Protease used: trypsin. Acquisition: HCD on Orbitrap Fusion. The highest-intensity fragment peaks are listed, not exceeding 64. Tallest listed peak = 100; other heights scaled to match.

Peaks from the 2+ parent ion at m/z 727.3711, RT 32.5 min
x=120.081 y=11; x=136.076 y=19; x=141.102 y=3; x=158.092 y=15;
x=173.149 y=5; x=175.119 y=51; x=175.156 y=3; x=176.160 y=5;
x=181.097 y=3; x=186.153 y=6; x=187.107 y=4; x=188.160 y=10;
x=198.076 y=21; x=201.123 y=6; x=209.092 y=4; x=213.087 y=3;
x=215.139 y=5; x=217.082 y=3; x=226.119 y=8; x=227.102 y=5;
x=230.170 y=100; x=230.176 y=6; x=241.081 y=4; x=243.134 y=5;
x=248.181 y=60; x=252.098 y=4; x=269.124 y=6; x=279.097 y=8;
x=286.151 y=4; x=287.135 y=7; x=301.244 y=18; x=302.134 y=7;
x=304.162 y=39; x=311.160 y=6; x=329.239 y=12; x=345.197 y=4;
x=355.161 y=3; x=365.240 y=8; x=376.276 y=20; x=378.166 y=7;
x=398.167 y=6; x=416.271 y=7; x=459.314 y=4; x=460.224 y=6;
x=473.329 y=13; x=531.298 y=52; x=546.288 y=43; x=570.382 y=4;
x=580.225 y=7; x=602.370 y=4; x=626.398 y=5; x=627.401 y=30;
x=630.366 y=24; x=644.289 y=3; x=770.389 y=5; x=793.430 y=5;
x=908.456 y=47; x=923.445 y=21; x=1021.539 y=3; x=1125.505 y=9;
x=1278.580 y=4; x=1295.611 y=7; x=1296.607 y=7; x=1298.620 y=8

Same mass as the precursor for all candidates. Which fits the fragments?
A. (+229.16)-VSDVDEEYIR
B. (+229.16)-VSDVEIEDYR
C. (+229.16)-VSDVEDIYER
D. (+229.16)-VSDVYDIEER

Answer: D
Totals of matched b and y ions: 7 for A, 7 for B, 8 for C and 12 for D.

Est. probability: 0.99
Ions assigned:
  175.119 y1
  304.162 y2
  546.288 y4
  923.445 y7
  1125.505 y9
  329.239 b1
  416.271 b2
  531.298 b3
  630.366 b4
  793.430 b5
  908.456 b6
  1021.539 b7
  158.092 y1-NH3
  286.151 y2-H2O
  287.135 y2-NH3
  644.289 y5-NH3
  301.244 a1
  602.370 a4
  215.139 internal-IE-CO
  243.134 internal-IE
  279.097 internal-YD
  302.134 internal-SDV
  378.166 internal-DVY
  136.076 imm. Y
  230.170 intact tag